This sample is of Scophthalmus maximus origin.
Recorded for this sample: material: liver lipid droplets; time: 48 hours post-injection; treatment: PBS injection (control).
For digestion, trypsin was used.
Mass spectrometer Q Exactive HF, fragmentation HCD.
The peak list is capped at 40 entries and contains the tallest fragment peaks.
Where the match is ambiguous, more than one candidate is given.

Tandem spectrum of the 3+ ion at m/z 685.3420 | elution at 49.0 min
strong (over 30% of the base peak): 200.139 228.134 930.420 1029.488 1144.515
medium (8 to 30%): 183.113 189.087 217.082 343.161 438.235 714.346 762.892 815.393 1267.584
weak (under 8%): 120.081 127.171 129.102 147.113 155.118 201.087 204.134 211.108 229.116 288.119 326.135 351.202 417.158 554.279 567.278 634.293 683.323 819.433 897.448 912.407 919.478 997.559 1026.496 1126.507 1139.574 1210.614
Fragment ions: 189.09 = a2, 217.08 = b2, 288.12 = b3, 417.16 = b4, 554.28 = y4, 683.32 = y5, 762.89 = y13^2, 819.43 = y14^2, 897.45 = y7, 919.48 = y16^2, 1026.50 = y8, 1139.57 = y9, 1210.61 = y10
Possible peptides:
* SEAEISNIALETLEGH[Carbamidomethyl]QR 0.35